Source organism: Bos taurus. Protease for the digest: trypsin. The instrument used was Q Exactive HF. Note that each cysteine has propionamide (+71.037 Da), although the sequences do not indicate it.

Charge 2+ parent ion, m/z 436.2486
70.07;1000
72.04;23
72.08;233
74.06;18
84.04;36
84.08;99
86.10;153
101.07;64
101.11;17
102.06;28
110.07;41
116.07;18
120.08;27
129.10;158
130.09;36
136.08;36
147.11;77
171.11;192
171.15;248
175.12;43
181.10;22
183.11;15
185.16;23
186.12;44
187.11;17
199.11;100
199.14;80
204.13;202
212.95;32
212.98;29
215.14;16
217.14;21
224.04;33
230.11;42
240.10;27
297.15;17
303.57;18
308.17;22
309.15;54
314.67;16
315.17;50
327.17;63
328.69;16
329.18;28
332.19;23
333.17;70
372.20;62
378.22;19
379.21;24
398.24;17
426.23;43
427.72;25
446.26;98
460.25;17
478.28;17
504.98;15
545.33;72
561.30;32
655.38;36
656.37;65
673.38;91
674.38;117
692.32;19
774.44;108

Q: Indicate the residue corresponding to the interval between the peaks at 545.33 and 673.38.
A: Between the peaks lies a gap of 128.05, matching glutamine (Q), for which the residue mass is 128.06.

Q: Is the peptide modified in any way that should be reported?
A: No, nothing to report.

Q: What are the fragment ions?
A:
147.11 y_1
204.13 y_2
333.17 y_3
446.26 y_4
545.33 y_5
673.38 y_6
774.44 y_7
199.11 b_2
327.17 b_3
426.23 b_4
129.10 y_1-H2O
130.09 y_1-NH3
186.12 y_2-H2O
187.11 y_2-NH3
315.17 y_3-H2O
655.38 y_6-H2O
656.37 y_6-NH3
379.21 y_7-NH3++
181.10 b_2-H2O
309.15 b_3-H2O
171.11 a_2
398.24 a_4
230.11 internal-TQ
329.18 internal-TQV
70.07 imm(P)
72.08 imm(V)
74.06 imm(T)
84.04 imm(E-H2O)
84.08 imm(K-NH3)
86.10 imm(L/I)
101.07 imm(Q)
101.11 imm(K)
102.06 imm(E)

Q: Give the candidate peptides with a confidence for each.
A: PTQVLEGK
Confidence in the match: confident
Runners-up: none close

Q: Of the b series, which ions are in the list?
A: b2, b3 and b4.

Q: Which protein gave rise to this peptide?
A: Integrin alpha-6 (ITGA6, E1BFQ6), residues 460 to 467.